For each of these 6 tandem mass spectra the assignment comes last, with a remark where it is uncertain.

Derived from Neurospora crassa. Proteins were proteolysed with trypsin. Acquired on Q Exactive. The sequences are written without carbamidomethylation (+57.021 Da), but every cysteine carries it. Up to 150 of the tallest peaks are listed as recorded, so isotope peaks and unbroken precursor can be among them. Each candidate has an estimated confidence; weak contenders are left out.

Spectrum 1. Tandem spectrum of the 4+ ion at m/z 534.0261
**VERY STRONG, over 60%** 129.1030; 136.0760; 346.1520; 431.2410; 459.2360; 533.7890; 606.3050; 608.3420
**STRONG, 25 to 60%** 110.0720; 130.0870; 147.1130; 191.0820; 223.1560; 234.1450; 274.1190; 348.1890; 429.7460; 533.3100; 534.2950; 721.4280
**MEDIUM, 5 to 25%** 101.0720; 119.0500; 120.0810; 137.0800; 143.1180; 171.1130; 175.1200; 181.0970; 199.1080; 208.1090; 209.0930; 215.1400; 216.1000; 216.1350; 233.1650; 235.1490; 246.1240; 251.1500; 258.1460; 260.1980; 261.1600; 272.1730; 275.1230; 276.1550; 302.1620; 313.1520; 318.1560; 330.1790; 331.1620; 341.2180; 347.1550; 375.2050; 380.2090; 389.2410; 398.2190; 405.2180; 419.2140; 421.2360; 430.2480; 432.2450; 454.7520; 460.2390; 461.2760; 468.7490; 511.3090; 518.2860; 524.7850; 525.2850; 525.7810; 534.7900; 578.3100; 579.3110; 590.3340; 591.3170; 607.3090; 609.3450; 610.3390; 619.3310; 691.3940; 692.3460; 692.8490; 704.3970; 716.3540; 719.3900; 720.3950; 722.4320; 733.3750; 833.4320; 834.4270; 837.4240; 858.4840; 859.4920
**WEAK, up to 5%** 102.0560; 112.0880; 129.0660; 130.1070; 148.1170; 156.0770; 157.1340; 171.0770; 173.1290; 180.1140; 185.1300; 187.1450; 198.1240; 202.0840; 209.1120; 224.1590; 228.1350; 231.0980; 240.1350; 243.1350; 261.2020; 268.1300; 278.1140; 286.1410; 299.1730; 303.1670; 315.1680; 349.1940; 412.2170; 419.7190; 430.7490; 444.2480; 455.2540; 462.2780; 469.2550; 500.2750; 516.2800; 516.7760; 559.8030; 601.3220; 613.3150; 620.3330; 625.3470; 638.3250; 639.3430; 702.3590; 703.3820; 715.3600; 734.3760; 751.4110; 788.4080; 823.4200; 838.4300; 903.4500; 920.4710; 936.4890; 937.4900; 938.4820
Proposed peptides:
  LGQSGKEHVLSTYNTELEK - 0.99
Mods: none
Calculated monoisotopic mass: 2132.0750 Da
Observed mass: 2132.075 Da
Residues whose order the peaks leave open: L1-G2, S4-H8, S11-Y13
Ions assigned: immonium Q 101.0720; immonium E 102.0560; immonium H 110.0720; y(1)-H2O 129.1030; y(1)-NH3 130.0870; y(1)-H2O isotope 130.1070; immonium Y 136.0760; immonium Y isotope 137.0800; a(2) 143.1180; y(1) 147.1130; y(1) isotope 148.1170; b(2) 171.1130; y(2)-H2O 258.1460; y(2) 276.1550; b(3) 299.1730; internal GKE 315.1680; y(3) 389.2410; b(8)^2+ 419.2140; b(8)^2+ isotope 419.7190; b(9)^2+ 468.7490; b(9)^2+ isotope 469.2550; y(4)-H2O 500.2750; b(10)-H2O^2+ 516.2800; y(4) 518.2860; b(10)^2+ 525.2850; b(11)-H2O^2+ 559.8030; y(5)-H2O 601.3220; y(5) 619.3310; y(5) isotope 620.3330; b(13)-NH3^2+ 692.3460; b(13)-NH3^2+ isotope 692.8490; y(6)-H2O 715.3600; y(6)-NH3 716.3540; y(6) 733.3750; y(6) isotope 734.3760; b(8) 837.4240; b(8) isotope 838.4300; b(17)-H2O^2+ 920.4710; b(9) 936.4890; b(9) isotope 937.4900

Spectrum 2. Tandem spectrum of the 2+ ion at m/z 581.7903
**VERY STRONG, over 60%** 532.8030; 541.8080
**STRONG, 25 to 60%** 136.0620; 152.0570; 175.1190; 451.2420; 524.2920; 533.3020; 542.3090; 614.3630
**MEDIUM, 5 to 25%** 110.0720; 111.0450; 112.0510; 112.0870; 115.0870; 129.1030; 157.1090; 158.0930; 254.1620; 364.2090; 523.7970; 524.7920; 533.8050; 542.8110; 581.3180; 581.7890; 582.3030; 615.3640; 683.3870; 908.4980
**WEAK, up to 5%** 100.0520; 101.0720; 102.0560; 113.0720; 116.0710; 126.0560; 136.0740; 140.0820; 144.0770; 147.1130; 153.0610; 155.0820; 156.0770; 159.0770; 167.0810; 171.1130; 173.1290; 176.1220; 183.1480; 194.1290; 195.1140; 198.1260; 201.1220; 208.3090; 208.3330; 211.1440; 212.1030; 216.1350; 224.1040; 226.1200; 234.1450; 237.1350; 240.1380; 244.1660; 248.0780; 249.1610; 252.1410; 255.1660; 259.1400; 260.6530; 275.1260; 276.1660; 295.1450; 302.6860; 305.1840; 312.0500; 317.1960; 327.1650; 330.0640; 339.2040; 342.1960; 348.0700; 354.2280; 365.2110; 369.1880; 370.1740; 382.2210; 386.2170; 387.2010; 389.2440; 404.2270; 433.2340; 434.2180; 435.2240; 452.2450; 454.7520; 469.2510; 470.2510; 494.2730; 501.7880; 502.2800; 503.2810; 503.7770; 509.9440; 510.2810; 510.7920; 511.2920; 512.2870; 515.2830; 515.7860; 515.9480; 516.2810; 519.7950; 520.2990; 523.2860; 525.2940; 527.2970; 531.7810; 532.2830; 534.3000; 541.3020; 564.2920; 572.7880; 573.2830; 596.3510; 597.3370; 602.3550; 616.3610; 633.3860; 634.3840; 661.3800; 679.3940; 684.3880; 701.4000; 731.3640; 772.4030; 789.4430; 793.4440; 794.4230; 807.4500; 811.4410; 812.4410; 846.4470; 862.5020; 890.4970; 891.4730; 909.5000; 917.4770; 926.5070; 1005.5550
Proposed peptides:
  RPQS[Phospho]PIQTR - 0.99
Mods: phosphorylation on S4
Calculated monoisotopic mass: 1161.5656 Da
Observed mass: 1161.566 Da
Residues whose order the peaks leave open: R1-P2, P5-I6
Ions assigned: immonium Q 101.0720; immonium R-NH3 112.0870; y(1)-H2O 157.1090; y(1)-NH3 158.0930; y(1) 175.1190; y(1) isotope 176.1220; internal PI-CO 183.1480; internal PQ-CO 198.1260; internal PI 211.1440; internal PQ 226.1200; b(2)-NH3 237.1350; b(2) 254.1620; b(2) isotope 255.1660; y(2)-NH3 259.1400; y(2) 276.1660; internal PIQ 339.2040; y(6)-H3PO4^2+ 342.1960; a(3) 354.2280; b(3)-H2O 364.2090; b(3)-H2O isotope 365.2110; b(3) 382.2210; y(3)-H2O 386.2170; y(3)-NH3 387.2010; y(3) 404.2270; b(4)-H3PO4 451.2420; b(4)-H3PO4 isotope 452.2450; y(8)-H3PO4^2+ 454.7520; precursor-H3PO4^2+ 532.8030; precursor-H3PO4^2+ isotope 533.3020; precursor-H3PO4^2+ 2nd isotope 533.8050; precursor-H2O^2+ 572.7880; precursor^2+ 581.7890; y(5)-H2O 596.3510; y(5)-NH3 597.3370; y(5) 614.3630; y(5) isotope 615.3640; b(6)-H3PO4 661.3800; y(6)-H3PO4 683.3870; y(6)-H3PO4 isotope 684.3880; b(7)-H3PO4 789.4430; y(7)-H3PO4 811.4410; y(7)-H3PO4 isotope 812.4410; y(8)-H3PO4 908.4980; y(8)-H3PO4 isotope 909.5000

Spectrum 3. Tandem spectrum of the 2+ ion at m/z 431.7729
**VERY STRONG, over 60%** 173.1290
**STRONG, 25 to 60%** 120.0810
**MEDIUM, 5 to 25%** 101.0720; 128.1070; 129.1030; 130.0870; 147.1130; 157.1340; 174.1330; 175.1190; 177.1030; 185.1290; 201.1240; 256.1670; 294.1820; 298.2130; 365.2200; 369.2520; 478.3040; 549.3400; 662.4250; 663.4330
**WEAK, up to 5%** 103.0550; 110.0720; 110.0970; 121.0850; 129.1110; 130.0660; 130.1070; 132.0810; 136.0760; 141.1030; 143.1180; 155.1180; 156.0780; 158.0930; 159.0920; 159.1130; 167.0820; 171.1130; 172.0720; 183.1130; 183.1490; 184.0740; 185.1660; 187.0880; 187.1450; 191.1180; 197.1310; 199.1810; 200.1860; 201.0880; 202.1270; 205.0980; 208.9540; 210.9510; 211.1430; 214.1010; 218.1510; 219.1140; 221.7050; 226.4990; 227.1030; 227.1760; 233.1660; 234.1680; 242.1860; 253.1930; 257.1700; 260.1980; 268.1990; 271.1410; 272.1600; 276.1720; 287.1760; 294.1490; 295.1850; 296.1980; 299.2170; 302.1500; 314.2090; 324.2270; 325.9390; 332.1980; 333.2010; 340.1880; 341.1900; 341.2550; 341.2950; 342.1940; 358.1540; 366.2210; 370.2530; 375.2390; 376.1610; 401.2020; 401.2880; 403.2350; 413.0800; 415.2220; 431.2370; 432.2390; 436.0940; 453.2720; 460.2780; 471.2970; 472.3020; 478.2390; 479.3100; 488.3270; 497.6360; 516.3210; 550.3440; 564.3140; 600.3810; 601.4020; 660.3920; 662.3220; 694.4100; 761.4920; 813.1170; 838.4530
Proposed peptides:
  TVLALAFK - 0.99
Mods: none
Calculated monoisotopic mass: 861.5324 Da
Observed mass: 861.531 Da
Residues whose order the peaks leave open: none
Ions assigned: immonium F 120.0810; immonium F isotope 121.0850; y(1)-H2O 129.1030; y(1)-NH3 130.0870; y(1) 147.1130; internal LA-CO 157.1340; a(2) 173.1290; a(2) isotope 174.1330; b(2)-H2O 183.1130; internal LA 185.1290; internal AF-CO 191.1180; b(2) 201.1240; b(2) isotope 202.1270; internal AF 219.1140; internal ALA 256.1670; internal ALA isotope 257.1700; y(2)-H2O 276.1720; y(2) 294.1820; y(2) isotope 295.1850; b(3)-H2O 296.1980; internal LAL 298.2130; internal LAL isotope 299.2170; b(3) 314.2090; internal LAF 332.1980; internal LAF isotope 333.2010; y(3) 365.2200; y(3) isotope 366.2210; internal LALA 369.2520; internal LALA isotope 370.2530; internal ALAF 403.2350; y(4) 478.3040; y(4) isotope 479.3100; y(5) 549.3400; y(5) isotope 550.3440; y(6) 662.4250; y(6) isotope 663.4330; y(7) 761.4920

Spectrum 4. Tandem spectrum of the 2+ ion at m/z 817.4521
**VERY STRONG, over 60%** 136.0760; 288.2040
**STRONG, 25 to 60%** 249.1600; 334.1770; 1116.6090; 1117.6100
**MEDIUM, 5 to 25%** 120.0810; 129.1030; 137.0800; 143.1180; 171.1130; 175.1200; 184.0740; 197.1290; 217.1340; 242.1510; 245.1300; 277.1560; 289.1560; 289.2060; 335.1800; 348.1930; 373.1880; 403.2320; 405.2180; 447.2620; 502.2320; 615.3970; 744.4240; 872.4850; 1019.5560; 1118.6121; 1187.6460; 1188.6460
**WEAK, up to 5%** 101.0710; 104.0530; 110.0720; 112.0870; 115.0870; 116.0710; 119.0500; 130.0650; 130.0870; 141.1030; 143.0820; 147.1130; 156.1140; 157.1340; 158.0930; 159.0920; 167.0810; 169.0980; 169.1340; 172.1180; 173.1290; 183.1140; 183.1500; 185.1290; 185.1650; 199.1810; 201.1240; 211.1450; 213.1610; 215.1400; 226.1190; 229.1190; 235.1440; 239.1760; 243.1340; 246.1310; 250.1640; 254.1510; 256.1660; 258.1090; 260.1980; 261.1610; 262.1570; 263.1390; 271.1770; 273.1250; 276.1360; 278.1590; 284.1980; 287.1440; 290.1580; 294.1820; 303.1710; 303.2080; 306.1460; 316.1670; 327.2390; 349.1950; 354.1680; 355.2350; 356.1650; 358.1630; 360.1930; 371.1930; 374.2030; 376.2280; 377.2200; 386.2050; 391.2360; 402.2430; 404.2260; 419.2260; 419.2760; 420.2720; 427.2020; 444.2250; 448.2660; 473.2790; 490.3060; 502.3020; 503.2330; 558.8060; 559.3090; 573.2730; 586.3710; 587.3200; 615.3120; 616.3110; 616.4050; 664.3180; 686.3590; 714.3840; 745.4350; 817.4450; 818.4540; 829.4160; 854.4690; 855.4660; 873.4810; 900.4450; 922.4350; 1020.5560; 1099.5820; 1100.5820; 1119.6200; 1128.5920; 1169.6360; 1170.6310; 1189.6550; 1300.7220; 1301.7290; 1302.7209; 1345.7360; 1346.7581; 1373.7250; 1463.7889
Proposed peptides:
  AVYIAPFQELVDLR - 0.99
Mods: none
Calculated monoisotopic mass: 1632.8875 Da
Observed mass: 1632.890 Da
Residues whose order the peaks leave open: A1-V2, E9-L10
Ions assigned: immonium Q 101.0710; immonium R-NH3 112.0870; immonium F 120.0810; immonium Y 136.0760; immonium Y isotope 137.0800; internal AP-CO 141.1030; a(2) 143.1180; internal IA-CO 157.1340; y(1)-NH3 158.0930; internal AP 169.0980; b(2) 171.1130; b(2) isotope 172.1180; y(1) 175.1200; internal IA 185.1290; internal LV-CO 185.1650; internal DL-CO 201.1240; internal LV 213.1610; internal EL-CO 215.1400; internal PF-CO 217.1340; internal DL 229.1190; internal VY-CO 235.1440; internal EL 243.1340; internal PF 245.1300; internal PF isotope 246.1310; internal YI-CO 249.1600; internal YI-CO isotope 250.1640; internal QE 258.1090; internal VY 263.1390; y(2)-NH3 271.1770; internal FQ 276.1360; internal YI 277.1560; internal YI isotope 278.1590; y(2) 288.2040; y(2) isotope 289.2060; b(3)-H2O 316.1670; b(3) 334.1770; b(3) isotope 335.1800; internal YIA 348.1930; internal YIA isotope 349.1950; internal QEL 371.1930; internal PFQ 373.1880; y(3)-NH3 386.2050; y(3) 403.2320; internal APFQ 444.2250; b(4) 447.2620; b(4) isotope 448.2660; internal PFQE 502.2320; y(4) 502.3020; internal PFQE isotope 503.2330; y(9)^2+ 558.8060; y(9)^2+ isotope 559.3090; internal PFQEL 615.3120; internal PFQEL isotope 616.3110; internal PFQELV 714.3840; y(6) 744.4240; y(7)-H2O 854.4690; y(7)-NH3 855.4660; y(7) 872.4850; y(7) isotope 873.4810; y(8) 1019.5560; y(8) isotope 1020.5560; y(9)-NH3 1099.5820; y(9)-NH3 isotope 1100.5820; y(9) 1116.6090; y(9) isotope 1117.6100; y(9) 2nd isotope 1118.6121; y(9) 3rd isotope 1119.6200; y(10)-H2O 1169.6360; y(10)-NH3 1170.6310; y(10) 1187.6460; y(10) isotope 1188.6460; y(10) 2nd isotope 1189.6550; y(11) 1300.7220; y(11) isotope 1301.7290; y(11) 2nd isotope 1302.7209; y(12) 1463.7889

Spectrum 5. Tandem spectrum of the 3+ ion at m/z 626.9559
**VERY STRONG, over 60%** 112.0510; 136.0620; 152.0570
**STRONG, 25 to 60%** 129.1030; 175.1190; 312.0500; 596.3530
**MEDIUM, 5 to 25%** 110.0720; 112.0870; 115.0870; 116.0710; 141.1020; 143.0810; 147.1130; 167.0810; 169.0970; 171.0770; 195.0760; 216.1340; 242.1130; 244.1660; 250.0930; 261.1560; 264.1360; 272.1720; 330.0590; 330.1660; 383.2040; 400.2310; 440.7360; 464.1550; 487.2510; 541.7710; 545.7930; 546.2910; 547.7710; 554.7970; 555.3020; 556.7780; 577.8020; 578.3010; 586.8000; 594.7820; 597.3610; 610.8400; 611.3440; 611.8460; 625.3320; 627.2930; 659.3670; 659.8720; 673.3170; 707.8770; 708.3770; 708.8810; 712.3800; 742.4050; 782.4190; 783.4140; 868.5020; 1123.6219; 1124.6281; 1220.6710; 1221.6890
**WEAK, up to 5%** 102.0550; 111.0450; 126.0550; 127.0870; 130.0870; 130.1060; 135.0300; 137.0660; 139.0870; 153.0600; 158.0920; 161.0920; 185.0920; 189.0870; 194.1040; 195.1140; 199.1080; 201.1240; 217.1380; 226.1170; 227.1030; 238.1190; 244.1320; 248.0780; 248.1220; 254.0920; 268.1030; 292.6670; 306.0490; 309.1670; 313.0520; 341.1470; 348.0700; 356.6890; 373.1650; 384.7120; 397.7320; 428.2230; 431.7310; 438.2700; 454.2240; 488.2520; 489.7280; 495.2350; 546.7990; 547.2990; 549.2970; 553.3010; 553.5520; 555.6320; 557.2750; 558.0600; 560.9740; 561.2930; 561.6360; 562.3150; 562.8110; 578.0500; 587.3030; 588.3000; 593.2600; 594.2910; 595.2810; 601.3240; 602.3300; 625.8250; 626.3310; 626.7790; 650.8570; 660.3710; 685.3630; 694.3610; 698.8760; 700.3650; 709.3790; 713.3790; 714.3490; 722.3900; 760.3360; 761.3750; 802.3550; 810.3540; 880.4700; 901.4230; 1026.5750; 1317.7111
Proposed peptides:
  RKGSVS[Phospho]DPAVEGEPENK - 0.70
  RKGS[Phospho]VSDPAVEGEPENK - 0.20
The site of the modification is ambiguous.
Observed mass: 1877.846 Da
Ions assigned (first sequence): immonium E 102.0550; immonium R-NH3 112.0870; y(1)-H2O 129.1030; y(1)-NH3 130.0870; y(1)-H2O isotope 130.1060; y(1) 147.1130; y(4)^2+ 244.1320; y(2) 261.1560; b(7)-H3PO4^2+ 356.6890; b(9)-H3PO4^2+ 440.7360; y(4) 487.2510; y(4) isotope 488.2520; b(9)^2+ 489.7280; b(11)-H3PO4^2+ 554.7970; b(11)-H3PO4^2+ isotope 555.3020; b(11)-H2O^2+ 594.7820; b(11)-H2O^2+ isotope 595.2810; y(6) 673.3170; b(7)-H3PO4 712.3800; b(7)-H3PO4 isotope 713.3790; y(7) 802.3550; b(7) 810.3540; b(9)-H3PO4 880.4700; y(8) 901.4230

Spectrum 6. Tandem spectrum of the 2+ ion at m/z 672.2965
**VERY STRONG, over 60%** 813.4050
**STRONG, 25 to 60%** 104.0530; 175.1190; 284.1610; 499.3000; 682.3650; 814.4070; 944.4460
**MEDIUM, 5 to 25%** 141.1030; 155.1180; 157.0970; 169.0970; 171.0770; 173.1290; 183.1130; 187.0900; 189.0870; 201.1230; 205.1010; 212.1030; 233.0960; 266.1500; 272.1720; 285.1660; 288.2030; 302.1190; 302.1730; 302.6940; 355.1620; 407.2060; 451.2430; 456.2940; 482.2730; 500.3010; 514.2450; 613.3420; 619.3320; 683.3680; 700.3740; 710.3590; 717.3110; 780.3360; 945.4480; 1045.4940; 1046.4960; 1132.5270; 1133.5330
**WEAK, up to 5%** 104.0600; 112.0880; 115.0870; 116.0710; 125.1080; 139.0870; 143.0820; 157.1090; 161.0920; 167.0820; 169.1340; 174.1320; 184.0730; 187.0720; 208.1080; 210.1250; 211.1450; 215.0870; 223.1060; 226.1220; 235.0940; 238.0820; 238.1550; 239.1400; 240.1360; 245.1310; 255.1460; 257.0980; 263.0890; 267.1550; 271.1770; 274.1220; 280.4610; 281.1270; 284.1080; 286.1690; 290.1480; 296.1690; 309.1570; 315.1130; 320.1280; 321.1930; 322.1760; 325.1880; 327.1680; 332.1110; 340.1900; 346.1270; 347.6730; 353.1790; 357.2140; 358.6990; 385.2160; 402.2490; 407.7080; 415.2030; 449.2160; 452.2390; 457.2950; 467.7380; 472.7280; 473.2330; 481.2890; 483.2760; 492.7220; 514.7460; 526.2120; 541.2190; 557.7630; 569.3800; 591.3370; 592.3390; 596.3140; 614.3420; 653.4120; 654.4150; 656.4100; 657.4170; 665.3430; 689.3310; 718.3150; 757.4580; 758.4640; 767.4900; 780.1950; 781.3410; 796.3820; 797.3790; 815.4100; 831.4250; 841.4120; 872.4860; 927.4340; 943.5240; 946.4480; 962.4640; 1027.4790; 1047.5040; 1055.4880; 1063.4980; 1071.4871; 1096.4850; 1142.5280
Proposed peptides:
  LSTMMS[Phospho]NPNLR - 0.99
Mods: phosphorylation on S6
Calculated monoisotopic mass: 1342.5775 Da
Observed mass: 1342.578 Da
Residues whose order the peaks leave open: L1-S2
Ions assigned: immonium M 104.0530; immonium R-NH3 112.0880; y(1)-H2O 157.1090; internal ST-CO 161.0920; internal ST-H2O 171.0770; a(2) 173.1290; a(2) isotope 174.1320; y(1) 175.1190; b(2)-H2O 183.1130; internal ST 189.0870; b(2) 201.1230; internal TM-CO 205.1010; internal NP 212.1030; internal TM-H2O 215.0870; internal TM 233.0960; internal MM-CO 235.0940; internal MM 263.0890; y(2)-NH3 271.1770; b(3)-H2O 284.1610; b(3)-H2O isotope 285.1660; b(3)-H2O 2nd isotope 286.1690; y(2) 288.2030; internal STM-H2O 302.1190; b(3) 302.1730; internal STM 320.1280; internal PNL 325.1880; y(3)-NH3 385.2160; y(3) 402.2490; y(7)-H3PO4^2+ 407.2060; y(7)-H3PO4^2+ isotope 407.7080; b(4)-H2O 415.2030; y(8)-H3PO4^2+ 472.7280; y(8)-H3PO4^2+ isotope 473.2330; y(4)-H2O 481.2890; y(4)-NH3 482.2730; y(4)-NH3 isotope 483.2760; y(4) 499.3000; y(4) isotope 500.3010; y(5)-NH3 596.3140; y(5) 613.3420; y(5) isotope 614.3420; y(6)-H3PO4 682.3650; y(6)-H3PO4 isotope 683.3680; y(6) 780.3360; y(6) isotope 781.3410; y(7)-H3PO4 813.4050; y(7)-H3PO4 isotope 814.4070; y(7)-H3PO4 2nd isotope 815.4100; y(8)-H3PO4 944.4460; y(8)-H3PO4 isotope 945.4480; y(8)-H3PO4 2nd isotope 946.4480; y(9)-H3PO4 1045.4940; y(9)-H3PO4 isotope 1046.4960; y(9)-H3PO4 2nd isotope 1047.5040; b(10)-H3PO4 1071.4871; y(10)-H3PO4 1132.5270; y(10)-H3PO4 isotope 1133.5330